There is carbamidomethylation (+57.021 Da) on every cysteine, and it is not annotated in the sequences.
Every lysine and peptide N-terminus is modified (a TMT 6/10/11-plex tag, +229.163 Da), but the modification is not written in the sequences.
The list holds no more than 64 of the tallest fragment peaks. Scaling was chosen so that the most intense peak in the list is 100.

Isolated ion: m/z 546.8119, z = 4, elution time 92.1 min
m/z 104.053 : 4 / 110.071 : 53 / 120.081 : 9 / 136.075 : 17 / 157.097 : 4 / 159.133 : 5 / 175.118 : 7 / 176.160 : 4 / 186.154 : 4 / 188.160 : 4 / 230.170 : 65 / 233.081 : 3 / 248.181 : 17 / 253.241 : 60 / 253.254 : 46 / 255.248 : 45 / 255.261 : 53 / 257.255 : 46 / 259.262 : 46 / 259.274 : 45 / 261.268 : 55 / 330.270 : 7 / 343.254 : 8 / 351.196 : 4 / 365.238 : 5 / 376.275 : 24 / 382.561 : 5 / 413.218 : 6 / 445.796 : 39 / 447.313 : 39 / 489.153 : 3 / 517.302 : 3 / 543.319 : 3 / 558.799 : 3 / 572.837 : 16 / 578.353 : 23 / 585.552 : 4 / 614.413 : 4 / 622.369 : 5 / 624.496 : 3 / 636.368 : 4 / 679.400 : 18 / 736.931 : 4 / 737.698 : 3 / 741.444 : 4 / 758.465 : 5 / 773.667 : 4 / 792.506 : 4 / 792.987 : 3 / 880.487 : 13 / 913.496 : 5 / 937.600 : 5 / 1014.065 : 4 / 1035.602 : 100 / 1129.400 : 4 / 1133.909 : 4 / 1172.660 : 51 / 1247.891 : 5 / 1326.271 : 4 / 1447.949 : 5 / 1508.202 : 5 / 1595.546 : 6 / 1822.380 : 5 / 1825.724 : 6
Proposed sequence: WFKDHVAYTMAK [99%]
PTMs: only the fixed ones; Calculated mass: 2183.2170 Da; Precursor mass error: +0.7 ppm; Backbone bonds with an ion: 7 of 11; Protein match: Hydroxysteroid dehydrogenase-like protein 2 (MGAL_10B011465, A0A8B6BVE0); Species: Mytilus galloprovincialis; Observed mass: 2183.218 Da; Order taken from the database: W1-D4, A7-Y8
Fragment assignments:
m/z 104.053 : 4 imm. M / 110.071 : 53 imm. H / 120.081 : 9 imm. F / 136.075 : 17 imm. Y / 157.097 : 4 ? / 159.133 : 5 ? / 175.118 : 7 ? / 176.160 : 4 ? / 186.154 : 4 ? / 188.160 : 4 ? / 230.170 : 65 intact tag / 233.081 : 3 ? / 248.181 : 17 ? / 253.241 : 60 ? / 253.254 : 46 ? / 255.248 : 45 ? / 255.261 : 53 ? / 257.255 : 46 ? / 259.262 : 46 ? / 259.274 : 45 ? / 261.268 : 55 ? / 330.270 : 7 ? / 343.254 : 8 ? / 351.196 : 4 ? / 365.238 : 5 ? / 376.275 : 24 y1 / 382.561 : 5 ? / 413.218 : 6 y5-NH3++ / 445.796 : 39 ? / 447.313 : 39 y2 / 489.153 : 3 ? / 517.302 : 3 ? / 543.319 : 3 ? / 558.799 : 3 ? / 572.837 : 16 ? / 578.353 : 23 y3 / 585.552 : 4 ? / 614.413 : 4 ? / 622.369 : 5 ? / 624.496 : 3 ? / 636.368 : 4 b6++ / 679.400 : 18 y4 / 736.931 : 4 ? / 737.698 : 3 ? / 741.444 : 4 ? / 758.465 : 5 ? / 773.667 : 4 ? / 792.506 : 4 ? / 792.987 : 3 ? / 880.487 : 13 ? / 913.496 : 5 y6 / 937.600 : 5 ? / 1014.065 : 4 ? / 1035.602 : 100 b4 / 1129.400 : 4 ? / 1133.909 : 4 ? / 1172.660 : 51 b5 / 1247.891 : 5 ? / 1326.271 : 4 ? / 1447.949 : 5 ? / 1508.202 : 5 ? / 1595.546 : 6 ? / 1822.380 : 5 ? / 1825.724 : 6 ?

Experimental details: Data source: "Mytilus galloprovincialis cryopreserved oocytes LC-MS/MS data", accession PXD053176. Species sampled: Mytilus galloprovincialis. The study tests how two cryoprotectants, dimethyl sulfoxide and ethylene glycol, affect Mediterranean mussel oocytes, either alone with flash freezing or followed by monitored slow freezing, against seawater controls. Oocytes from four females were split into five treatments. The 20 samples were TMT-labelled and pooled, so each run holds a mix of conditions. Sample details: material: oocytes; multiplexed conditions: seawater control, DMSO 1.5 M, ethylene glycol 1.5 M, each cryoprotectant with flash freezing or monitored slow freezing; fraction: 8. Digestion: trypsin. Acquired on LTQ Orbitrap Elite.